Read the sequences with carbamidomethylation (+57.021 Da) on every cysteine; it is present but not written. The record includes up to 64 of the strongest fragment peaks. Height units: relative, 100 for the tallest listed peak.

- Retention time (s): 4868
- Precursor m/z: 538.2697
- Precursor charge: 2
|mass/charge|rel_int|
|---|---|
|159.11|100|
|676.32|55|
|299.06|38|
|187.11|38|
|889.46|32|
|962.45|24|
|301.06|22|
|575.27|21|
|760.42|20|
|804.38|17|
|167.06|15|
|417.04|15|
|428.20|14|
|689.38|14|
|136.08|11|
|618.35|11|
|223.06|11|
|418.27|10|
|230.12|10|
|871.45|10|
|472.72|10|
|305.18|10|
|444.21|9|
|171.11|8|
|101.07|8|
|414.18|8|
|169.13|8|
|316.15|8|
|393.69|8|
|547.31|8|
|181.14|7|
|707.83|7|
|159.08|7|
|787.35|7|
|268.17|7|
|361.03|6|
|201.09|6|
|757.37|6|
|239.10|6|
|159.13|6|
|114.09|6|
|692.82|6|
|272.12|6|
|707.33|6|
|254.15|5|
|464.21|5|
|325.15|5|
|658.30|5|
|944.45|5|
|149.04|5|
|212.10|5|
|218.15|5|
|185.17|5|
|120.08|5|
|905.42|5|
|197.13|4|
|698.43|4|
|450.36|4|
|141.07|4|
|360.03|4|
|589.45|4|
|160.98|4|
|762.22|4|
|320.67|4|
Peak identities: y1 at 181.14; y2 at 268.17; y3 at 428.20; y4 at 575.27; y5 at 676.32; y6 at 804.38; y7 at 905.42; y8 at 962.45; b2 at 171.11; y5-18 at 658.30; y6-17 at 787.35; y6-18^2 at 393.69; y7-18^2 at 444.21; y8-18^2 at 472.72; b3-18 at 254.15; immonium Q at 101.07; immonium F at 120.08
Best candidate: LGTQTFCSR(+6)
Estimated probability: 0.99
Modified residues: a heavy SILAC label on R9 | Molecular formula: C38[13C]6H72N14O15S | Theoretical neutral mass: 1074.5224 Da | Bonds covered: 8 of 8 | Taxon: Homo sapiens | Residues whose order the peaks leave open: none

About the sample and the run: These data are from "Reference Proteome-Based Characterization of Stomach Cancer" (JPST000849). Source organism: Homo sapiens. Sample details: strain: SNU-5; material: cells; health: stomach cancer; fraction: fraction 7. Proteins were subjected to digestion with trypsin. Precursors were fragmented using HCD; instrument: Q Exactive.